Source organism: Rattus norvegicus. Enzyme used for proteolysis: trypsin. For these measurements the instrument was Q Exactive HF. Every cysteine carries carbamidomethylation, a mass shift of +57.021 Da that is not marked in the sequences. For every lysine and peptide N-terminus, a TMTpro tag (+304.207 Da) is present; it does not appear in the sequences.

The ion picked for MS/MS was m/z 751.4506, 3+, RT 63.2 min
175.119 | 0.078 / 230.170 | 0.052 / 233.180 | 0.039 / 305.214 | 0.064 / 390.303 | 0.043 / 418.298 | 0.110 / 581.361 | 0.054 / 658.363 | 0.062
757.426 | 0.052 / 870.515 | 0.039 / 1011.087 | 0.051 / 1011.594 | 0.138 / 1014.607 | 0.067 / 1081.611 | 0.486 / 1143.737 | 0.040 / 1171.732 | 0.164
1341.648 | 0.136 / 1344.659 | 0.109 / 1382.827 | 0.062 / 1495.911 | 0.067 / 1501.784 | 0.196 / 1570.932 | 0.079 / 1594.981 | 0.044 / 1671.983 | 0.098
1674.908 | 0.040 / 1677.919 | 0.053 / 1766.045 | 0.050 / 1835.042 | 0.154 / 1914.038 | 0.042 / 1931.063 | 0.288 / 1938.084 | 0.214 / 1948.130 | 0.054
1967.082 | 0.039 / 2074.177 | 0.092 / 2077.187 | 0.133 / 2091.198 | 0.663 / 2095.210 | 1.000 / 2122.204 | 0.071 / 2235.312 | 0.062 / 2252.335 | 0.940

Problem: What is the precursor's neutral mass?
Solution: Neutral mass: 2251.330 Da; formula: (m/z − 1.00728) × 3.

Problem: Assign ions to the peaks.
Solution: y1 at 175.119, tag ion at 305.214, a1 at 390.303, b1 at 418.298, b2 at 581.361, y6 at 658.363, y7 at 757.426, y8 at 870.515, y10 at 1081.611, a5 at 1143.737, b5 at 1171.732, b7 at 1382.827, b8 at 1495.911, y12 at 1570.932, b9 at 1594.981, y13 at 1671.983, b11 at 1766.045, y14 at 1835.042, precursor at 2252.335

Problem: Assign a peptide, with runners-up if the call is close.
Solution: LYTGKPNLVNGLQAR (confident)

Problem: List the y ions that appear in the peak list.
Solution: y1, y6, y7, y8, y10, y12, y13 and y14.

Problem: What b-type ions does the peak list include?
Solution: b1, b2, b5, b7, b8, b9 and b11.